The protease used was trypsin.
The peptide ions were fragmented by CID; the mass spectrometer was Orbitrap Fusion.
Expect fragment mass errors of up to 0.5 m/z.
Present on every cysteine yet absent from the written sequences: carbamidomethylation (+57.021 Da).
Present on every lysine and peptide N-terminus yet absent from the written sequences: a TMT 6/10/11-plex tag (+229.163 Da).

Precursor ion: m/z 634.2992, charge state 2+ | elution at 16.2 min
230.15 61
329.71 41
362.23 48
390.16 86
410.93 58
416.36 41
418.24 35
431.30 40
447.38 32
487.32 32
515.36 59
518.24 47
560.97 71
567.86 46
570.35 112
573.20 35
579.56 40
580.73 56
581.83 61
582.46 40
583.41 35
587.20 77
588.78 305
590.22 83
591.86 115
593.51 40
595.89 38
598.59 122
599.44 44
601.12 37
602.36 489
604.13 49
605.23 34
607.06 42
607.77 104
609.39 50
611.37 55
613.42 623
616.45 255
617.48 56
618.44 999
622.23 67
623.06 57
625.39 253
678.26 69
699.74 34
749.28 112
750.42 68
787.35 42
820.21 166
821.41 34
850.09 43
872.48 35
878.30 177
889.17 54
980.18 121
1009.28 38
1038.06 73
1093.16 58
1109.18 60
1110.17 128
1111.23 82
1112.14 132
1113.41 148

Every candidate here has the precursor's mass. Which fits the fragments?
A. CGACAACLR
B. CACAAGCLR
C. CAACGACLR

Final answer: A, CGACAACLR.

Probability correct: 99%
Marked peaks: a1 at 362.23; b1 at 390.16; b3 at 518.24; y5-NH3 at 573.20; y5 at 590.22; precursor-H2O^2 at 625.39; b4 at 678.26; b5 at 749.28; b6 at 820.21; y8 at 878.30